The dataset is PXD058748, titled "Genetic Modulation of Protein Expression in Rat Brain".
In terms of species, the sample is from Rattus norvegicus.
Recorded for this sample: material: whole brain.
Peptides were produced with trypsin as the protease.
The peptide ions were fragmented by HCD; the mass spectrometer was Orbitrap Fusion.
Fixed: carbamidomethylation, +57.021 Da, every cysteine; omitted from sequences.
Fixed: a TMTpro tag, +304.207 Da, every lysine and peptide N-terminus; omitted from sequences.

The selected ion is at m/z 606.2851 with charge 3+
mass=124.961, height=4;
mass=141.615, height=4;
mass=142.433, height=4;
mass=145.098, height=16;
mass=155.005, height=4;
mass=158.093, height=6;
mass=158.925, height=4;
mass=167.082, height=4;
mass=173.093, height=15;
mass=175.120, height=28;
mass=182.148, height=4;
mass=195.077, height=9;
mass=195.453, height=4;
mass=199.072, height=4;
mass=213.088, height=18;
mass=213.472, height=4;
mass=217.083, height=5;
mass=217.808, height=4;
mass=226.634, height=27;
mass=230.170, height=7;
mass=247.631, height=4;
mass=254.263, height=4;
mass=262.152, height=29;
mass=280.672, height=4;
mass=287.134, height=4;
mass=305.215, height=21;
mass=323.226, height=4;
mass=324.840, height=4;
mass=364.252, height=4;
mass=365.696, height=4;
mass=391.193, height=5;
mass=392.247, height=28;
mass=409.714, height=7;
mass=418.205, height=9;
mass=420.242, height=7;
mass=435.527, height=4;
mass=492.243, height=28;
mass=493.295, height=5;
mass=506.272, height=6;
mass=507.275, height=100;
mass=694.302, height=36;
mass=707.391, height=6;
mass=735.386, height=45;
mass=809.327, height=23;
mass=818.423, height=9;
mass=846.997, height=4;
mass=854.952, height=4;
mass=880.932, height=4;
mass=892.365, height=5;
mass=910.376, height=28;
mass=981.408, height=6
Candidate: SDVETATDSDTESR - 0.99
Elemental formula: C65[13C]7H118N18[15N]2O34; Theoretical neutral mass: 1815.8295 Da; Mass error: +2.2 ppm; Explained intensity: 71%; Cleavages seen: 11 of 13; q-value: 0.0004; Protein's organism: Rattus norvegicus; Stretches of unproven order: V3-E4, S9-D10
Fragment assignments: 507.275 b2, 735.386 b4, 694.302 y6, 262.152 y2, 175.120 y1, 392.247 b1, 910.376 y8, 492.243 y4, 809.327 y7, 305.215 tag ion, 145.098 internal TA-CO, 173.093 internal TA, 818.423 b5-H2O, 158.093 y1-NH3, 981.408 y9, 707.391 a4, 217.083 internal TD, 892.365 y8-H2O, 391.193 y3, 364.252 a1, 199.072 internal TD-H2O